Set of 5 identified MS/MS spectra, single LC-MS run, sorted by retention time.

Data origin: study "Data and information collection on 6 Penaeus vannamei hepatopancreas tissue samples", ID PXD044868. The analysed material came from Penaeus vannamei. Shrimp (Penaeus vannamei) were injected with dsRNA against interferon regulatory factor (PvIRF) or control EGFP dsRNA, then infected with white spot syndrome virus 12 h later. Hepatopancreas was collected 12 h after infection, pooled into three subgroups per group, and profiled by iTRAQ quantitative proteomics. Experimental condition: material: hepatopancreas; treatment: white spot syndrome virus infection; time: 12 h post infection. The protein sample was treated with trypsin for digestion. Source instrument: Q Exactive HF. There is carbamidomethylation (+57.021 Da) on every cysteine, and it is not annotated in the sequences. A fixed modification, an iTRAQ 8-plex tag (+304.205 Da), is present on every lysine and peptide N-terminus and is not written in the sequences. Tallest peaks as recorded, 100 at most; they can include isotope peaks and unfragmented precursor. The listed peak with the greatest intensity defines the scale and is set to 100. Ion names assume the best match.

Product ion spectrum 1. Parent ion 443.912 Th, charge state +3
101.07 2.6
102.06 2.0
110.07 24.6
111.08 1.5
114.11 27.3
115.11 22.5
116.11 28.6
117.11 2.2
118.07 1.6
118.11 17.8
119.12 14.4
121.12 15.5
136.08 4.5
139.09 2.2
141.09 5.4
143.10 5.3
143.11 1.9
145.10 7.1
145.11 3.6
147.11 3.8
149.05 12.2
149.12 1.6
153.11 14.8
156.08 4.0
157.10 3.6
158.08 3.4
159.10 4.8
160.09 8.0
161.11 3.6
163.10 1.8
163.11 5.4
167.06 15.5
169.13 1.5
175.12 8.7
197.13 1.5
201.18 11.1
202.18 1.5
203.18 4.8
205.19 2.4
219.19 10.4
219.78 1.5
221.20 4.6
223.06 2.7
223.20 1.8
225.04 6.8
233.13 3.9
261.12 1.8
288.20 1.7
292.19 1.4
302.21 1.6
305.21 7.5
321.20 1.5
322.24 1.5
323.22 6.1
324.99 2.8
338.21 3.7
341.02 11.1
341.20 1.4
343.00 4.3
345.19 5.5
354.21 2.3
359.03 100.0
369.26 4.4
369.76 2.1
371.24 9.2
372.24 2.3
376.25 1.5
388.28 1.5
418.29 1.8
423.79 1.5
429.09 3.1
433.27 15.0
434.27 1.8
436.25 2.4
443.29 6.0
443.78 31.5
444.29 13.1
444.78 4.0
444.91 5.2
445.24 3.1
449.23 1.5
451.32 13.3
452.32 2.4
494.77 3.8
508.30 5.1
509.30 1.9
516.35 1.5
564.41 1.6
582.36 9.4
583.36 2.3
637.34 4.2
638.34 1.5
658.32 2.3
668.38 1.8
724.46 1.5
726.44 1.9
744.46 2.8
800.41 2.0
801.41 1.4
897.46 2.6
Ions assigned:
175.12: y1
371.24: y3
508.30: y4
637.34: y5
800.41: y6
897.46: y7
449.23: y7++
433.27: b1
354.21: y3-NH3
101.07: imm. Q
102.06: imm. E
110.07: imm. H
136.08: imm. Y
114.11: reporter ion
115.11: reporter ion
116.11: reporter ion
117.11: reporter ion
118.11: reporter ion
119.12: reporter ion
121.12: reporter ion
111.08: imm. H iso1
372.24: y3 iso1
434.27: b1 iso1
509.30: y4 iso1
801.41: y6 iso1
Proposed peptides:
1. QPYEHPVR (0.99)
Backbone bonds with an ion: 6 of 7 | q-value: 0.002 | Protein: Transmembrane 9 superfamily member (C7M84_016049, A0A3R7PBH5) | Protein positions: 455-462 | Species: Penaeus vannamei | Order not fixed by the main ion series: P6-V7

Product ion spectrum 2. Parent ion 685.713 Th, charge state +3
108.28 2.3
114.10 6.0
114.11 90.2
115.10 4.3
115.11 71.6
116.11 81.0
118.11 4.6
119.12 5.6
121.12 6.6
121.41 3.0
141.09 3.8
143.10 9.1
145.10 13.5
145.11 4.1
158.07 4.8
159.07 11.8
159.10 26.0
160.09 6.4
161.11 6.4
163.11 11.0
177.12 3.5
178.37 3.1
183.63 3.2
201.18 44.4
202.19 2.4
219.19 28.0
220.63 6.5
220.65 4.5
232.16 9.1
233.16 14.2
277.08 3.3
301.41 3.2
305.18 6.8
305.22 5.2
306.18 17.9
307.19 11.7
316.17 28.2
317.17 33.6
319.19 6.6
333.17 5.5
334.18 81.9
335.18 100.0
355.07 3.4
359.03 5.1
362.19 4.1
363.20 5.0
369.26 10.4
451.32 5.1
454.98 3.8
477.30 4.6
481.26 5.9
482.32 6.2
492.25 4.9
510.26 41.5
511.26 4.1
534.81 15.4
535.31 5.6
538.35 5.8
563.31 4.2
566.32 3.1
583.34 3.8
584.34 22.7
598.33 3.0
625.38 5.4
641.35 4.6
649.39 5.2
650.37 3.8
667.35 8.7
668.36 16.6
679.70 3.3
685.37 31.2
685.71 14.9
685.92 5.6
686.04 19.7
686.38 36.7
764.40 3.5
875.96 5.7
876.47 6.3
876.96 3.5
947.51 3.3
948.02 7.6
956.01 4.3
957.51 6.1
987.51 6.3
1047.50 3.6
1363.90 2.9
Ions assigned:
451.32: y1
538.35: y2
625.38: y3
987.51: y7
369.26: b1++
477.30: b3++
534.81: b4++
598.33: b6-NH3++
641.35: b7-H2O++
679.70: precursor-H2O+++
685.71: precursor+++
305.22: cleaved tag
114.10: reporter ion
114.11: reporter ion
115.11: reporter ion
116.11: reporter ion
118.11: reporter ion
119.12: reporter ion
121.12: reporter ion
535.31: b4++ iso1
686.04: precursor+++ iso1
686.38: precursor+++ iso2
Proposed peptides:
1. KSEDGSSMSSK (0.90)
Backbone bonds with an ion: 6 of 10 | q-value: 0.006 | Protein: SHSP domain-containing protein (C7M84_023547, A0A3R7PUW0) | Protein positions: 124-134 | Species: Penaeus vannamei | Order not fixed by the main ion series: S2-E3, G5-M8

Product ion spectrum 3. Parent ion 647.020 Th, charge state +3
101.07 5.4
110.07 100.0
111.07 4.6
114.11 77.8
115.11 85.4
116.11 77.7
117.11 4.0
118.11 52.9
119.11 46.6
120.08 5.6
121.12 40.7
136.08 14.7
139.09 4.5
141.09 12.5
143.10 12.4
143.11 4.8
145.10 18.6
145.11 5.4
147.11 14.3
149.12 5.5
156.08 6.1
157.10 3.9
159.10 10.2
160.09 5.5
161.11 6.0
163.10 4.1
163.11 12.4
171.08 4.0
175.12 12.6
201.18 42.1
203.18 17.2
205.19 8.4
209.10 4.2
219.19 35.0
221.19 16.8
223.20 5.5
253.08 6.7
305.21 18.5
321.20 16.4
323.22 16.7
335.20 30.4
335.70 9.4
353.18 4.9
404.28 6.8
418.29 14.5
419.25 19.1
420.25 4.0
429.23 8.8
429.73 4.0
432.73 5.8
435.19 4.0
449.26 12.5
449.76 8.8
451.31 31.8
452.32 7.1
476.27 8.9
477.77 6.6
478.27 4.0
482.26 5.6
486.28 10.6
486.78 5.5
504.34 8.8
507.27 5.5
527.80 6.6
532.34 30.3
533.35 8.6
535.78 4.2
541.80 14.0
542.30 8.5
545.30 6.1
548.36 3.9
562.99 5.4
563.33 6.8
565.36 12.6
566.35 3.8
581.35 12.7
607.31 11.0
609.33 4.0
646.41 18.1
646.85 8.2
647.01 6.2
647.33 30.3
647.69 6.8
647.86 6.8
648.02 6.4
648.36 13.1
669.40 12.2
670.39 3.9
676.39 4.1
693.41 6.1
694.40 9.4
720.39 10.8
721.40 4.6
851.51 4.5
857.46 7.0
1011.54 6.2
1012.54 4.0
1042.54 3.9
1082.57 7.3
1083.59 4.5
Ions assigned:
451.31: y1
565.36: y2
694.40: y3
857.46: y4
429.23: y4++
1042.54: y6
419.25: b1
532.34: b2
669.40: b3
335.20: b3++
449.26: b5++
477.77: b6++
1082.57: b7
541.80: b7++
676.39: y3-H2O
504.34: a2
647.01: precursor+++
101.07: imm. Q
110.07: imm. H
136.08: imm. Y
114.11: reporter ion
115.11: reporter ion
116.11: reporter ion
117.11: reporter ion
118.11: reporter ion
119.11: reporter ion
121.12: reporter ion
111.07: imm. H iso1
335.70: b3++ iso1
429.73: y4++ iso1
449.76: b5++ iso1
452.32: y1 iso1
478.27: b6++ iso1
533.35: b2 iso1
542.30: b7++ iso1
Proposed peptides:
1. NLHIDGQYENK (0.99)
Backbone bonds with an ion: 9 of 10 | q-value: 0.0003 | Order not fixed by the main ion series: I4-D5

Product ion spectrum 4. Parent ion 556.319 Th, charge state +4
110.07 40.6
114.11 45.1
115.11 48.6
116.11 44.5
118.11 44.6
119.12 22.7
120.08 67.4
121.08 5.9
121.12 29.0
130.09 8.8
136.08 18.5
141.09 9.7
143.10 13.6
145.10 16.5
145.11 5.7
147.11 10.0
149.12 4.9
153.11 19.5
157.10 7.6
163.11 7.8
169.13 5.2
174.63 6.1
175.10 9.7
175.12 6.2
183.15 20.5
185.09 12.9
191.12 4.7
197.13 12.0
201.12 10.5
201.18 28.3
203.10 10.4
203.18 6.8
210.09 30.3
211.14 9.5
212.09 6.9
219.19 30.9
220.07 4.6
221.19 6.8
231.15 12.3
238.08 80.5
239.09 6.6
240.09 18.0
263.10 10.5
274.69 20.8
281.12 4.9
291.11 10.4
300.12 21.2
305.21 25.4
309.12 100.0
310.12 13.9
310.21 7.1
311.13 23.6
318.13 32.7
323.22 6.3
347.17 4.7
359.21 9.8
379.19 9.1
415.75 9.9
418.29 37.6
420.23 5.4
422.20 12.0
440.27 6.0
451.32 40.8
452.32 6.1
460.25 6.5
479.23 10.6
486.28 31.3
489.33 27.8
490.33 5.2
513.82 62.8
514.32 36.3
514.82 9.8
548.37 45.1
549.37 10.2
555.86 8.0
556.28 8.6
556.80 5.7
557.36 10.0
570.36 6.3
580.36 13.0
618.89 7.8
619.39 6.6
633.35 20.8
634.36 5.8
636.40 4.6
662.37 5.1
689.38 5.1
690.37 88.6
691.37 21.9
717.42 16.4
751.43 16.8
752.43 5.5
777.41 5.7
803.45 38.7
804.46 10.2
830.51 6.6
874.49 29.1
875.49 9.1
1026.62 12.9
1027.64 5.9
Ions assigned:
451.32: y1
548.37: y2
274.69: y2++
418.29: b1
489.33: b2
636.40: b3
751.43: b4
305.21: cleaved tag
114.11: reporter ion
115.11: reporter ion
116.11: reporter ion
118.11: reporter ion
119.12: reporter ion
121.12: reporter ion
452.32: y1 iso1
490.33: b2 iso1
549.37: y2 iso1
752.43: b4 iso1
Proposed peptides:
1. IAFDFDKNDPK (0.90)
Backbone bonds with an ion: 6 of 10 | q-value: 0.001 | Protein: NADH dehydrogenase [ubiquinone] 1 alpha subcomplex subunit 10, mitochondrial (C7M84_017349, A0A3R7SKG8) | Protein positions: 328-338 | Species: Penaeus vannamei | Order not fixed by the main ion series: F5-D9

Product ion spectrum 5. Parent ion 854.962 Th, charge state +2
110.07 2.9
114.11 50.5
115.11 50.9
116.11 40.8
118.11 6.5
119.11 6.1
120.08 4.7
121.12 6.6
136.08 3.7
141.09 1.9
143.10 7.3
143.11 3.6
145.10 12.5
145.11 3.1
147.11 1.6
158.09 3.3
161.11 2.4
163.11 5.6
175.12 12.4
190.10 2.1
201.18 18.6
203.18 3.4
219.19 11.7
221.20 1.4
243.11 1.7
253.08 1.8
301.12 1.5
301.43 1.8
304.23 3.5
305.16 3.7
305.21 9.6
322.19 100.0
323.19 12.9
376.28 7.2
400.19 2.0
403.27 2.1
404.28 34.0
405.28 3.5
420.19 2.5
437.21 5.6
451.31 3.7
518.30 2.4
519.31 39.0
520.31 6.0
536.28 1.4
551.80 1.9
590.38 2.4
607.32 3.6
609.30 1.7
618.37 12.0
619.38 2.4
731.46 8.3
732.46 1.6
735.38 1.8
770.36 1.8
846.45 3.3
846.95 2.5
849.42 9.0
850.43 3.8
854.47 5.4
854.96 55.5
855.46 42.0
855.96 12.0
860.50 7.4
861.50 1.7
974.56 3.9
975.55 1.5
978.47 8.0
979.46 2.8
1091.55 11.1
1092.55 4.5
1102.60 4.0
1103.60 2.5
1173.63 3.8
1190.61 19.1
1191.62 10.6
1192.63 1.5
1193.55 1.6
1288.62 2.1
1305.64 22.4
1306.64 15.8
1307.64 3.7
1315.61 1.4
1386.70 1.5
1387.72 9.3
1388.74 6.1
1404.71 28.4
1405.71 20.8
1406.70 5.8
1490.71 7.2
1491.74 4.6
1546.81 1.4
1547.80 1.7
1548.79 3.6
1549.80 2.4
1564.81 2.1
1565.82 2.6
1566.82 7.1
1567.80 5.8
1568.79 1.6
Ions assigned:
175.12: y1
322.19: y2
437.21: y3
536.28: y4
607.32: y5
735.38: y6
849.42: y7
978.47: y8
1091.55: y9
1190.61: y10
1305.64: y11
404.28: b1
519.31: b2
618.37: b3
731.46: b4
860.50: b5
1102.60: b7
1173.63: b8
158.09: y1-NH3
305.16: y2-NH3
420.19: y3-NH3
1288.62: y11-NH3
376.28: a1
590.38: a3
846.45: precursor-NH3++
854.96: precursor++
243.11: int NQ
114.11: reporter ion
115.11: reporter ion
116.11: reporter ion
118.11: reporter ion
119.11: reporter ion
121.12: reporter ion
323.19: y2 iso1
405.28: b1 iso1
520.31: b2 iso1
619.38: b3 iso1
732.46: b4 iso1
846.95: precursor-NH3++ iso1
855.46: precursor++ iso1
855.96: precursor++ iso2
861.50: b5 iso1
979.46: y8 iso1
1092.55: y9 iso1
1103.60: b7 iso1
1191.62: y10 iso1
1192.63: y10 iso2
1306.64: y11 iso1
1307.64: y11 iso2
Proposed peptides:
1. VDVLENQAVDFR (0.99)
Backbone bonds with an ion: 11 of 11 | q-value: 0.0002 | Protein: Glutathione S-transferase (C7M84_002351, A0A423TR82) | Protein positions: 553-564 | Species: Penaeus vannamei | Order not fixed by the main ion series: none